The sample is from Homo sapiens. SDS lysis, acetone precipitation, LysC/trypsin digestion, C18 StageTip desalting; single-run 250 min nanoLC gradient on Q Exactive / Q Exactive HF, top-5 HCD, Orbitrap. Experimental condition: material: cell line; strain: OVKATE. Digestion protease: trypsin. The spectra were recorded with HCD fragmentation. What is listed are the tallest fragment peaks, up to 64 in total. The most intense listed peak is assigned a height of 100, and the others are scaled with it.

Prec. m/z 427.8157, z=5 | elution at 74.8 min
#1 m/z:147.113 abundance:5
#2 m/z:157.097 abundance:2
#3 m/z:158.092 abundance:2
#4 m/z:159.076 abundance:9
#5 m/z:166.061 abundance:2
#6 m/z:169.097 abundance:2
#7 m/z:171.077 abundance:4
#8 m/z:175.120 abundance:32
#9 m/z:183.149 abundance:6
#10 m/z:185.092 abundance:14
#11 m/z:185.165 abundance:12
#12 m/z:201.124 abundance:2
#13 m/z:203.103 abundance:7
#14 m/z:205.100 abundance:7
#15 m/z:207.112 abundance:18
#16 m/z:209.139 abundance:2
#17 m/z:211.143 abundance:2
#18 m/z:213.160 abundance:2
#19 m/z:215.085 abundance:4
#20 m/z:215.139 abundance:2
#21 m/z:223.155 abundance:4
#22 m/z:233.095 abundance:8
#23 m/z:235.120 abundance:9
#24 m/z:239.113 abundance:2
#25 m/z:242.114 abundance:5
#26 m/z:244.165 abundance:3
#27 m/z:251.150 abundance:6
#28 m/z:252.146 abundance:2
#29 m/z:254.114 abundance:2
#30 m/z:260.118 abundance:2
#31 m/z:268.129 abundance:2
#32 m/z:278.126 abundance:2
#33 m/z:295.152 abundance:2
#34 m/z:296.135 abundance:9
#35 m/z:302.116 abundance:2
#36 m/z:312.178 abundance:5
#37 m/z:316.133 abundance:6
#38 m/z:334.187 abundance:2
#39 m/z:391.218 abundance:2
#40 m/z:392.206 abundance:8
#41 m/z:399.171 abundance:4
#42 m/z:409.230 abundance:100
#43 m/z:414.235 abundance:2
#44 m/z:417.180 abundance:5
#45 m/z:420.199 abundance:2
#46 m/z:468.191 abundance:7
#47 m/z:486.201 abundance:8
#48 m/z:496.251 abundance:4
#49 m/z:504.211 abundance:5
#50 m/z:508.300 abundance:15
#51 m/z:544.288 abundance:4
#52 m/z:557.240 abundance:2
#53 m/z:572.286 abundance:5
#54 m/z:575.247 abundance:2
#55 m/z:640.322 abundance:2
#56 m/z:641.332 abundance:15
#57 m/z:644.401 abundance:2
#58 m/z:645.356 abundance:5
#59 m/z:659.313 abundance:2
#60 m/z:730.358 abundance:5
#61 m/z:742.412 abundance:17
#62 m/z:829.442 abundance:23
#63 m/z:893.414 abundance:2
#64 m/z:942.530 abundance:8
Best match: MTTTSAAAYGTHLSPHVPHR
Posterior probability: 90%
Modifications: none; Cleavages seen: 9 of 19; Order not shown by the fragments: M1-T2, T3-H12
Fragment annotation: y1 = 175.120, y2 = 312.178, y3 = 409.230, y4 = 508.300, y5 = 645.356, y6 = 742.412, y7 = 829.442, y8 = 942.530, b2 = 233.095, y1-NH3 = 158.092, y2-NH3 = 295.152, y3-H2O = 391.218, y3-NH3 = 392.206, b2-H2O = 215.085, b3-H2O = 316.133, b4-H2O = 417.180, b5-H2O = 504.211, b6-H2O = 575.247, a2 = 205.100, int(SP-CO) = 157.097, int(SA) = 159.076, int(SP) = 185.092, int(LS) = 201.124, int(TT) = 203.103, int(HL-CO) = 223.155, int(PH) = 235.120, int(TH) = 239.113, int(HL) = 251.150, int(GTH-H2O) = 278.126, int(GTH) = 296.135, int(PHV) = 334.187